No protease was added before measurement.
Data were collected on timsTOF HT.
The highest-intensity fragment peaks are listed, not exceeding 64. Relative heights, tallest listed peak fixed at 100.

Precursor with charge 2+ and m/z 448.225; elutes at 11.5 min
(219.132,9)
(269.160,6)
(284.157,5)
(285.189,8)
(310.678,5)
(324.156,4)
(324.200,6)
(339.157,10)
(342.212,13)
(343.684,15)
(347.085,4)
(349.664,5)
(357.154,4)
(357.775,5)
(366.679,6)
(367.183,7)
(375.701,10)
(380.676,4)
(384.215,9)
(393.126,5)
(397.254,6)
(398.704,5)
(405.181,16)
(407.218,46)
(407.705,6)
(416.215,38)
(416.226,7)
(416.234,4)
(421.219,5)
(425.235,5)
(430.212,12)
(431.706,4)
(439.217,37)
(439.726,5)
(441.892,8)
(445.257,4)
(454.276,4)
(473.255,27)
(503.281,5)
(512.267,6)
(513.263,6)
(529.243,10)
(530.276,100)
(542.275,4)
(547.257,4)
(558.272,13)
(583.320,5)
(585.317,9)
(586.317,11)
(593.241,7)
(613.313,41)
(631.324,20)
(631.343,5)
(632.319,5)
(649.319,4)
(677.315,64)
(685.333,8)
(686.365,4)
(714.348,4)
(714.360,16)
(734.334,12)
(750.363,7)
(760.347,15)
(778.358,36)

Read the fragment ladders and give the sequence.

The uncharged mass of the precursor at m/z 448.225 (2+) is 894.435 Da.

b ladder, read from the N-terminal end, beginning with a proton (1.007):
b ion 285.189: +284.182 = perhaps K + R (order unknown)
b ion 342.212: +57.023 = G
b ion 473.255: +131.043 = M
b ion 530.276: +57.021 = G
b ion 677.315: +147.039 = M(+15.99)
b ion 778.358: +101.043 = T
From the last b ion to the whole peptide (MH+ - H2O): 99.07 = V

Together the steps give (284.182 Da)GMGM[Oxidation]TV, with each open stretch written as its mass.

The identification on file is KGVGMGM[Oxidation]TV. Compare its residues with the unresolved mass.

KGV weighs 284.185, for the gap of 284.182.
The whole peptide comes to 894.430 Da, against 894.435 measured.

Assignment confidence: 98%
Ion assignments:
530.276,b6
677.315,b7
613.313,b7-CH4SO
439.217,precursor-H2O 2+
778.358,b8
473.255,b5
714.360,b8-CH4SO
405.181,y4-H2O
760.347,b8-H2O
342.212,b4
339.157,b7 2+
219.132,y2
285.189,b3
750.363,a8
593.241,y6-H2O
512.267,b6-H2O
324.200,b4-H2O
393.126,internal GMGM[Oxidation]
380.676,b8-H2O 2+
445.257,a5